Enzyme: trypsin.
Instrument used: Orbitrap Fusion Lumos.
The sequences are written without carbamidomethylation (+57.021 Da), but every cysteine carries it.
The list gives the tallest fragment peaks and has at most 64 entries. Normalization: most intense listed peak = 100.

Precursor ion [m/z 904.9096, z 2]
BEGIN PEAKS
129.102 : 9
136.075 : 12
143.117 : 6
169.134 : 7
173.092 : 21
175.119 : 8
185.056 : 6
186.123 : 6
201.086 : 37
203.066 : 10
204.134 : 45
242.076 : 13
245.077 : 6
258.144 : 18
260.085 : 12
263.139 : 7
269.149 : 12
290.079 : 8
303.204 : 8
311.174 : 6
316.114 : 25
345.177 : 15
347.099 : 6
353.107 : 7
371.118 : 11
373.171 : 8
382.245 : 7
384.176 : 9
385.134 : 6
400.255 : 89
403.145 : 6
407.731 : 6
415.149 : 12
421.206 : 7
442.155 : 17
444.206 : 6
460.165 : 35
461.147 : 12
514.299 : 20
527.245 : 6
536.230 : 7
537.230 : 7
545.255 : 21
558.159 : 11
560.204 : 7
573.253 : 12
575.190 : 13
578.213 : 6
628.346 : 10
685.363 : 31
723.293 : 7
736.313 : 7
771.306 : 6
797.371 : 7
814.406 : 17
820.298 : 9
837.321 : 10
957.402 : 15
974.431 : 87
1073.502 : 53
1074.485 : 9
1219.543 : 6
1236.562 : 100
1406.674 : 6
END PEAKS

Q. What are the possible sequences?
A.
1. AEDSGIYVCEGNNPVGK | 99%

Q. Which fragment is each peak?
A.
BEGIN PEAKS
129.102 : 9 [y1-18]
136.075 : 12 [Y immonium]
143.117 : 6 [?]
169.134 : 7 [?]
173.092 : 21 [a2]
175.119 : 8 [?]
185.056 : 6 [int DS-18]
186.123 : 6 [y2-18]
201.086 : 37 [b2]
203.066 : 10 [int DS]
204.134 : 45 [y2]
242.076 : 13 [int DSG-18]
245.077 : 6 [int ED]
258.144 : 18 [int SGI]
260.085 : 12 [int DSG]
263.139 : 7 [int YV]
269.149 : 12 [?]
290.079 : 8 [int CE]
303.204 : 8 [y3]
311.174 : 6 [int NPV]
316.114 : 25 [b3]
345.177 : 15 [?]
347.099 : 6 [int CEG]
353.107 : 7 [?]
371.118 : 11 [?]
373.171 : 8 [int DSGI]
382.245 : 7 [y4-18]
384.176 : 9 [?]
385.134 : 6 [b4-18]
400.255 : 89 [y4]
403.145 : 6 [b4]
407.731 : 6 [?]
415.149 : 12 [?]
421.206 : 7 [int SGIY]
442.155 : 17 [b5-18]
444.206 : 6 [?]
460.165 : 35 [b5]
461.147 : 12 [int CEGN]
514.299 : 20 [y5]
527.245 : 6 [?]
536.230 : 7 [?]
537.230 : 7 [?]
545.255 : 21 [a6]
558.159 : 11 [?]
560.204 : 7 [?]
573.253 : 12 [b6]
575.190 : 13 [?]
578.213 : 6 [?]
628.346 : 10 [y6]
685.363 : 31 [y7]
723.293 : 7 [?]
736.313 : 7 [b7]
771.306 : 6 [?]
797.371 : 7 [y8-17]
814.406 : 17 [y8]
820.298 : 9 [?]
837.321 : 10 [?]
957.402 : 15 [y9-17]
974.431 : 87 [y9]
1073.502 : 53 [y10]
1074.485 : 9 [?]
1219.543 : 6 [y11-17]
1236.562 : 100 [y11]
1406.674 : 6 [y13]
END PEAKS

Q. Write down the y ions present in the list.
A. y2, y3, y4, y5, y6, y7, y8, y9, y10, y11 and y13.

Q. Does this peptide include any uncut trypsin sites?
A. Missed sites: 0.

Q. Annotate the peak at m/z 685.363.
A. That peak, m/z 685.363, is y7: the last 7 residues (GNNPVGK), charge 1+.